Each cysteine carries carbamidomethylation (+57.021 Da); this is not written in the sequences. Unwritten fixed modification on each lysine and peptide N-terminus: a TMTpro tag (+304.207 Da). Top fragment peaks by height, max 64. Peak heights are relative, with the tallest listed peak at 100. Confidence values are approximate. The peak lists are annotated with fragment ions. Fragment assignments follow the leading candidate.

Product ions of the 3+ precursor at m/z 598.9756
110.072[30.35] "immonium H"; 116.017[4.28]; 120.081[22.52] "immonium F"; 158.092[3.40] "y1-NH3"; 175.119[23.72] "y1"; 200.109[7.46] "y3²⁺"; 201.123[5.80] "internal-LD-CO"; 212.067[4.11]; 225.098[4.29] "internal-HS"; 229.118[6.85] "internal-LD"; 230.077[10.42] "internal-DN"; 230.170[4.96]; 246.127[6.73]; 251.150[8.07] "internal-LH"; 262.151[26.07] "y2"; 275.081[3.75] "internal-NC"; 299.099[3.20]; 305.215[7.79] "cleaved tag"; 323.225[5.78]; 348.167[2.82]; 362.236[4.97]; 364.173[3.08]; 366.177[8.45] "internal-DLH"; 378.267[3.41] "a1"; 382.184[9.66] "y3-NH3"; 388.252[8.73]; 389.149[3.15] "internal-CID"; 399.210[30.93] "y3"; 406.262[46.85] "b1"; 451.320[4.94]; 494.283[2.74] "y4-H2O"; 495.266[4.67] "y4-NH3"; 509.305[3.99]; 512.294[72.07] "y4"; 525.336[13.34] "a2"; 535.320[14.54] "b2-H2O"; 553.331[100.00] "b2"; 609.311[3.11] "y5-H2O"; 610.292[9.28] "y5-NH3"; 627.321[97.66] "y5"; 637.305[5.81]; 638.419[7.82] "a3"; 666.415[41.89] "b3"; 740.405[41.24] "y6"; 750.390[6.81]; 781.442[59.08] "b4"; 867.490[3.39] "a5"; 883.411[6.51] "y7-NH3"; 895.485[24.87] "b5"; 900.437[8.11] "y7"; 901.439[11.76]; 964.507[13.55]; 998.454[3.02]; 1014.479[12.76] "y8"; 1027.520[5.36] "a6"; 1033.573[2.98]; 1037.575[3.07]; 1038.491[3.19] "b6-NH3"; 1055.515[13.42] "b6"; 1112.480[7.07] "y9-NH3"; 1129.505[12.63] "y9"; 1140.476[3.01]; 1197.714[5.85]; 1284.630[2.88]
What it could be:
  TFLDNCIDLHSR - secure, 99%
Molecular formula: C71[13C]7H124N20[15N]2O24S
Precursor mass error: -0.3 ppm
Explained intensity: 88%
Bond coverage: 11 of 11
From protein: Long-chain specific acyl-CoA dehydrogenase, mitochondrial (ACADL, A0A9F2KTS0)
Location: 350-361
Residues the ladder does not order: none

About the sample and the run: Species of origin: Python bivittatus. Recorded for this sample: material: heart ventricle tissue; mixed: pooled feeding timepoints (TMT multiplex). Digestion was done with trypsin. Mass spectrometer used: Q Exactive HF-X. Peaks come from MaxQuant's processed lists, in which most multiply charged fragments are given as 1+.